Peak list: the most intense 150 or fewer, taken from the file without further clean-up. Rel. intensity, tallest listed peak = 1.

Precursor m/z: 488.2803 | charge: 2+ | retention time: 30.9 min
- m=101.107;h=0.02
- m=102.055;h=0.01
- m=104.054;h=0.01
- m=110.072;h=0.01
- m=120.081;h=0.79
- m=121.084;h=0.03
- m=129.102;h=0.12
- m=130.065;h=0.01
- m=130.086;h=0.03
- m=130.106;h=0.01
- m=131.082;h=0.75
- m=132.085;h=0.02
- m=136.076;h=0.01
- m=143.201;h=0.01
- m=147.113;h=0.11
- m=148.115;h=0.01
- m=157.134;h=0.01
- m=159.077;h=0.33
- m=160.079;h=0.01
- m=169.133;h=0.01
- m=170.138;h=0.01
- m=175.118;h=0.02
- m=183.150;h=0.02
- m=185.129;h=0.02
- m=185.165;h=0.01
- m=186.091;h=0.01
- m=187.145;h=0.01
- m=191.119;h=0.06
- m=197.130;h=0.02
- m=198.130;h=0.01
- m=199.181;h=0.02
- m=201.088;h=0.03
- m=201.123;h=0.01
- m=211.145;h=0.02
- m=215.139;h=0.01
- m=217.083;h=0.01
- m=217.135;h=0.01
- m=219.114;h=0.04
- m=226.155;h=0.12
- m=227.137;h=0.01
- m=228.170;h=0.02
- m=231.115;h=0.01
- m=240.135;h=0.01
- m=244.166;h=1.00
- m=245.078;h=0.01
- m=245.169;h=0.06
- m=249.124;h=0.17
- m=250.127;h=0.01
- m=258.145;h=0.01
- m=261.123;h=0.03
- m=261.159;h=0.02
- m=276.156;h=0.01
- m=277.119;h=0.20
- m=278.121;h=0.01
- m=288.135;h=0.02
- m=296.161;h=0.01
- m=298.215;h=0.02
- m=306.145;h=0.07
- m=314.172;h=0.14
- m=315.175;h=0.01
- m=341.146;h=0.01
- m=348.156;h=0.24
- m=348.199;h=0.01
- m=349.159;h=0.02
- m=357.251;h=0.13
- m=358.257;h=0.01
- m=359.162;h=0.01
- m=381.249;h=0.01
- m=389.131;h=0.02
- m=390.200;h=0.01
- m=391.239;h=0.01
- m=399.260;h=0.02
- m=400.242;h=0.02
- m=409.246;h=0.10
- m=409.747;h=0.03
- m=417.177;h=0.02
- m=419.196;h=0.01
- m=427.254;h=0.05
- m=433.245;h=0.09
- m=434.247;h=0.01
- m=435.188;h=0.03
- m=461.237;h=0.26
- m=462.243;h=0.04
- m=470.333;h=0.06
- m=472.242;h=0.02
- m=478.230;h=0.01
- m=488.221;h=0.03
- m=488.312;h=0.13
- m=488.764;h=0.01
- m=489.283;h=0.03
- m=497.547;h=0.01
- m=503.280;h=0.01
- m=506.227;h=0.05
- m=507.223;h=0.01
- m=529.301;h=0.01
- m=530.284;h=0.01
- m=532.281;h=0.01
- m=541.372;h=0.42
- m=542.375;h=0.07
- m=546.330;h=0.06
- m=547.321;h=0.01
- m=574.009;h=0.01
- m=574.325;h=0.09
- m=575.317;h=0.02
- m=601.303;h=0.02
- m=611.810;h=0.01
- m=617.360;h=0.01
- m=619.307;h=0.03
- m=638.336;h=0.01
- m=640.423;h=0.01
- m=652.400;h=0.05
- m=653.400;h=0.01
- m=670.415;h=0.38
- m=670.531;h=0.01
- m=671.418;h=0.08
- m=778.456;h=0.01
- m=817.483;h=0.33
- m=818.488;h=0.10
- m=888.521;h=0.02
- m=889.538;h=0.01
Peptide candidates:
1. SAFEALIPK (firm, 99%)
Elemental formula: C46H74N10O13 | Calculated mass: 974.5437 Da | Mass error: +2.4 ppm | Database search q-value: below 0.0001
Interpreted peaks: y1 +K at 147.11, y2 +P at 244.17, y3 +I at 357.25, y4 +L at 470.33, y5 +A at 541.37, y6 +E at 670.42, y7 +F at 817.48, y7++ at 409.25, y8 +A at 888.52, b2 +SA at 159.08, b3 +F at 306.15, b4 +E at 435.19, b5 +A at 506.23, b6 +L at 619.31, y1-H2O at 129.10, y1-NH3 at 130.09, y2-H2O at 226.16, y2-NH3 at 227.14, y6-H2O at 652.40, y7-H2O++ at 400.24, b3-H2O at 288.14, b4-H2O at 417.18, b6-H2O at 601.30, a2 at 131.08, a5 at 478.23, AL-CO internal at 157.13, IP-CO internal at 183.15, AL internal at 185.13, AF-CO internal at 191.12, EA internal at 201.09, IP internal at 211.15, AF internal at 219.11, FE-CO internal at 249.12, FE internal at 277.12, EAL-H2O internal at 296.16, ALI internal at 298.22, EAL internal at 314.17, AFE internal at 348.16, AFEA internal at 419.20, EALI internal at 427.25, FEAL internal at 461.24, imm. K at 101.11, imm. E at 102.06, imm. F at 120.08, imm. F iso1 at 121.08, y1-H2O iso1 at 130.11, a2 iso1 at 132.09, y1 iso1 at 148.12, b2 iso1 at 160.08, y2 iso1 at 245.17, FE-CO internal iso1 at 250.13, FE internal iso1 at 278.12, EAL internal iso1 at 315.18, AFE internal iso1 at 349.16, y3 iso1 at 358.26, y7++ iso1 at 409.75, FEAL internal iso1 at 462.24, y5 iso1 at 542.38, y6-H2O iso1 at 653.40, y6 iso1 at 671.42, y7 iso1 at 818.49

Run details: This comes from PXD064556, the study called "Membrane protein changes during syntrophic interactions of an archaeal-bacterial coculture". Species in the dataset: Nitratidesulfovibrio vulgaris str. Hildenborough and Methanococcus maripaludis S2. Sample conditions: treatment: monoculture; material: whole cells; medium: CCMA medium, anaerobic, 37 °C; time: stationary phase. enzyme=trypsin. Precursors were fragmented using HCD; instrument: Orbitrap Exploris 480.